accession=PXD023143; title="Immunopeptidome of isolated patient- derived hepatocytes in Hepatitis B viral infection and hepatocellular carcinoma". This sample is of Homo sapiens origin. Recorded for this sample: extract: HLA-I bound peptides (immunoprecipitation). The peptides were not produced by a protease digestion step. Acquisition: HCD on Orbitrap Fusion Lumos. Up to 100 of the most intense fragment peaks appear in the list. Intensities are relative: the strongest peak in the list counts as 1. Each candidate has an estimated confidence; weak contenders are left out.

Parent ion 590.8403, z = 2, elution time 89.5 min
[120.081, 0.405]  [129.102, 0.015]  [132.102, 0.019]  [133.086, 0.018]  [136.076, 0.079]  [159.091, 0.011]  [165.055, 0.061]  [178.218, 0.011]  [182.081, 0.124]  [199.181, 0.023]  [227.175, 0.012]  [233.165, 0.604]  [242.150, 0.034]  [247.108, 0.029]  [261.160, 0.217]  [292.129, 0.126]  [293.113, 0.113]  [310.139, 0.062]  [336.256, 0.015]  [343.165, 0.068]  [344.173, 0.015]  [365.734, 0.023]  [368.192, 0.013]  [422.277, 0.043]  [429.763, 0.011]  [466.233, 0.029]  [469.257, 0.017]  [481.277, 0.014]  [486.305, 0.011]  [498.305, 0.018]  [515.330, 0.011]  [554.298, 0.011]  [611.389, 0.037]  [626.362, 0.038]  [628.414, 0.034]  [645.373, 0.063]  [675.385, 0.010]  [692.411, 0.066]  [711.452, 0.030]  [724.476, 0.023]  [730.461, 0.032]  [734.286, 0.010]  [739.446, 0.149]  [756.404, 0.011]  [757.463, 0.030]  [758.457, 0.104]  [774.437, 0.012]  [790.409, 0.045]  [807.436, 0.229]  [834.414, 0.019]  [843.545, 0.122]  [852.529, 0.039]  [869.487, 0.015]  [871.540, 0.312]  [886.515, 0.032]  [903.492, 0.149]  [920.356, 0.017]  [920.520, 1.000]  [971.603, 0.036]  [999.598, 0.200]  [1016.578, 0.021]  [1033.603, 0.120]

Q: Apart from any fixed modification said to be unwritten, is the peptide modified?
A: No, there is none to report.

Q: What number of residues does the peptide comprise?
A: Residue count: 9.

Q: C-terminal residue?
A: Y, that is, tyrosine.

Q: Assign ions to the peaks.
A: y1 +Y (182.081) | y2 +Q (310.139) | y5 +RLL (692.411) | y6 +D (807.436) | y7 +L (920.520) | y8 +L (1033.603) | b2 +FL (261.160) | b5 +LDR (645.373) | b6 +L (758.457) | b7 +L (871.540) | b8 +Q (999.598) | y2-H2O (292.129) | y2-NH3 (293.113) | y5-NH3 (675.385) | y6-NH3 (790.409) | y7-NH3 (903.492) | y8-NH3 (1016.578) | a2 (233.165) | a6 (730.461) | a7 (843.545) | a8 (971.603) | internal LL-CO (199.181) | internal LL (227.175) | internal LQ (242.150) | internal LLDR (498.305) | imm F (120.081) | imm Y (136.076)

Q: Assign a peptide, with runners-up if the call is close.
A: FLLDRLLQY
Probability: 99%
Other candidates: none close

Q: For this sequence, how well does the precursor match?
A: Theoretical m/z 590.8399; mass error +0.7 ppm.

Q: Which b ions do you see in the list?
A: b2, b5, b6, b7 and b8.

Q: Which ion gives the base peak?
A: Peak at m/z 920.520, assigned y7: the last 7 residues (LDRLLQY), charge 1+.

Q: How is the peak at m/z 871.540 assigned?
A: m/z 871.540 is labelled b7, which refers to the first 7 residues (FLLDRLL), charge 1+.